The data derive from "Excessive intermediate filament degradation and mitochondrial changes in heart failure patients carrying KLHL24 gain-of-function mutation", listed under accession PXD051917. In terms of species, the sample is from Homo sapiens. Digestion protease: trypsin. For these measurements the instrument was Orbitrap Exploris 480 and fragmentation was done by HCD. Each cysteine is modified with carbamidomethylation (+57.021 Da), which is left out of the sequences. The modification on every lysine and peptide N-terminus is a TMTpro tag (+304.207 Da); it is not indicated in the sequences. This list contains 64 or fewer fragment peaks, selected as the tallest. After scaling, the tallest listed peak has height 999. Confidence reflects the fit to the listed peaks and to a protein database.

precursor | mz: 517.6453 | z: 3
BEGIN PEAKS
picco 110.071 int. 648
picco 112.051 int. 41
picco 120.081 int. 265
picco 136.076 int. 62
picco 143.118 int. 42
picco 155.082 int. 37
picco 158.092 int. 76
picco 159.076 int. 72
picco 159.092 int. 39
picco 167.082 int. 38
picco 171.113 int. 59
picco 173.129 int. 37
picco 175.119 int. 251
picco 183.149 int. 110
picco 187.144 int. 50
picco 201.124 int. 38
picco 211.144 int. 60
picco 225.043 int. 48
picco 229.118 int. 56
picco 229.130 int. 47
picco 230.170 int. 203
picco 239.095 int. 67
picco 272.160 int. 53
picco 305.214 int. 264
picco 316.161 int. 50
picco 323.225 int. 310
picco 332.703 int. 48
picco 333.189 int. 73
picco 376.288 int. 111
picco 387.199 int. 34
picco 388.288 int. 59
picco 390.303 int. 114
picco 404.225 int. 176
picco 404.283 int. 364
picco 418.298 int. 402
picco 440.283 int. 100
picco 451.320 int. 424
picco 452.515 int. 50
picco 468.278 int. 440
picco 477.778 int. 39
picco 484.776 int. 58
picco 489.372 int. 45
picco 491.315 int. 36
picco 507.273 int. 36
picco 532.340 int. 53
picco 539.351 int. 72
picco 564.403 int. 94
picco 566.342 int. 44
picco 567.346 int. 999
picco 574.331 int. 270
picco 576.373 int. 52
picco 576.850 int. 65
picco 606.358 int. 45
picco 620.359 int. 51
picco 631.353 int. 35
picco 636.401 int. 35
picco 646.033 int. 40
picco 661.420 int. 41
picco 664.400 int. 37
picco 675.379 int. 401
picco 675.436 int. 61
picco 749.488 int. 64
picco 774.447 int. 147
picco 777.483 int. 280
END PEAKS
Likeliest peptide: YVPLVTGLASAR
Est. probability: 0.99
Modified residues: only the fixed ones
Error: -0.8 ppm
Intensity explained: 51%
Source protein: F-box only protein 38 (FBXO38, Q6PIJ6)
Location: 251-262
Organism: Homo sapiens
Observed mass: 1549.914 Da
Residues whose order the peaks leave open: G7-L8, S10-A11
Ion assignments:
136.076  Imm-Y
143.118  GL-CO internal
158.092  y1-NH3
159.076  TG internal
171.113  GL internal
173.129  VT-CO internal
175.119  y1
183.149  PL-CO internal
201.124  VT internal
211.144  PL internal
229.130  y2-NH3
272.160  TGL internal
305.214  whole tag
316.161  y3-NH3
333.189  y3
387.199  y4-NH3
404.225  y4
440.283  a1
468.278  b1
539.351  a2
567.346  b2
574.331  y6
636.401  a3
664.400  b3
675.379  y7
749.488  a4
774.447  y8
777.483  b4